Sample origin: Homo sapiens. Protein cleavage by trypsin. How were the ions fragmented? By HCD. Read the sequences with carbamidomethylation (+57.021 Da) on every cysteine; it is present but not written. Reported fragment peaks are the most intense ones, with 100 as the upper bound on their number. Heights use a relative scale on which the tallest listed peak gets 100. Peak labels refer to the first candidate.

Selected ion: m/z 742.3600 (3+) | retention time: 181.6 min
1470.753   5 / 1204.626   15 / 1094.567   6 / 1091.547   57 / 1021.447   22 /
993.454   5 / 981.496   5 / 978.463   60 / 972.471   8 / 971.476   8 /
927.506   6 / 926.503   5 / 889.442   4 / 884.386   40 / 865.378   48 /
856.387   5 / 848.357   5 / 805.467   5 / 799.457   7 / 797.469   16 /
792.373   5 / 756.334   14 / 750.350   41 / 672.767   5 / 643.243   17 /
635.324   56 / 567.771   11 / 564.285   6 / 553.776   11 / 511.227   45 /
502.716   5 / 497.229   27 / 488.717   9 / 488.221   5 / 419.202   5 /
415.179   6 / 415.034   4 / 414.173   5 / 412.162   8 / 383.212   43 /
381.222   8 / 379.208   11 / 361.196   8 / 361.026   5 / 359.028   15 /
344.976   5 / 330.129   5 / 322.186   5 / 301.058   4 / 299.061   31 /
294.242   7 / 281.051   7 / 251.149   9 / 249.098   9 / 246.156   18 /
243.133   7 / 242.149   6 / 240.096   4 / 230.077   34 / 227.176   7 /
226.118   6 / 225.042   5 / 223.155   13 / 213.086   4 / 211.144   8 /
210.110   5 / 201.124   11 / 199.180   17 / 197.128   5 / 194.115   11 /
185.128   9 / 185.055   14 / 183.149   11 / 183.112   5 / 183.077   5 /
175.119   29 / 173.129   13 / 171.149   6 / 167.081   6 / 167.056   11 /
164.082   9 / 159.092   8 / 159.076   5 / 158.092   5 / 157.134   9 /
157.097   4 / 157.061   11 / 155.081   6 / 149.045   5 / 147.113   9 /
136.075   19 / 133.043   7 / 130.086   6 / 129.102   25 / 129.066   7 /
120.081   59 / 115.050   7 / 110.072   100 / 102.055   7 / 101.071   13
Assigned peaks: y1 (175.119), y2 (322.186), y4 (564.285), y5 (635.324), y6 (750.350), y7 (865.378), y8 (978.463), y9 (1091.547), y10 (1204.626), b2 (230.077), b5 (643.243), b6 (756.334), b7 (884.386), b8 (1021.447), b8++ (511.227), b9++ (567.771), y1-NH3 (158.092), y3-NH3 (419.202), y7-NH3 (848.357), b8-NH3++ (502.716), a8 (993.454), int. II-CO (199.180), int. HI-CO (223.155), int. II (227.176), int. IQ (242.149), int. HI (251.149), int. HIQ (379.208), int. FEH (414.173), int. IDDA (415.179), imm(Q) (101.071), imm(E) (102.055), imm(H) (110.072), imm(F) (120.081)
Match: NN[Deamidated]FEHIQHIIIDDAQNFR (confidence 55%); alternatively N[Deamidated]NFEHIQHIIIDDAQNFR (confidence 45%)
Positional isomers that this scan does not fully resolve.
Protein match: Schlafen family member 5 (SLFN5, Q08AF3); Position in protein: 638-655